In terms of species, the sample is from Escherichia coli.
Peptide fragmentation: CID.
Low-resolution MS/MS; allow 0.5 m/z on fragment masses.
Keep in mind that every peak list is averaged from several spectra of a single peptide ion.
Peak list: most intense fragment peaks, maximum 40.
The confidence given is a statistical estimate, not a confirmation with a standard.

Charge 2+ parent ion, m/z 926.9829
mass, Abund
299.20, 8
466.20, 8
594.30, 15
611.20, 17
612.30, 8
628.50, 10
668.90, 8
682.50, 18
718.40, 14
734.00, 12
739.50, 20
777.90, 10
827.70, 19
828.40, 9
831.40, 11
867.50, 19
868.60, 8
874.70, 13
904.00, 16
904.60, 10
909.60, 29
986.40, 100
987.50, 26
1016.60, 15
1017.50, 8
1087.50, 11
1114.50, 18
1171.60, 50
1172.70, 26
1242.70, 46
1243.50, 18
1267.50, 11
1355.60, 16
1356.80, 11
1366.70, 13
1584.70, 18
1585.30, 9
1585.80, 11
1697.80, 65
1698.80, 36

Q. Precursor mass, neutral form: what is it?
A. It comes to 1851.951 Da, via (m/z − 1.00728) × 2.

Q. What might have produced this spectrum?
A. AQVAQIAGKPSSEVSMIH
Conf.: 0.99
Next best: -

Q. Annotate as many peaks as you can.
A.
299.20  b3
594.30  b6-NH3
611.20  b6
612.30  b6+i
682.50  b7
739.50  b8
777.90  y15^2
827.70  y16^2
867.50  b9
868.60  b9+i
986.40  y9
987.50  y9+i
1114.50  y10
1171.60  y11
1172.70  y11+i
1242.70  y12
1243.50  y12+i
1267.50  b13
1355.60  y13
1366.70  b14
1584.70  b16
1697.80  b17
1698.80  b17+i

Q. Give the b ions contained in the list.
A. b3, b6, b7, b8, b9, b13, b14, b16 and b17.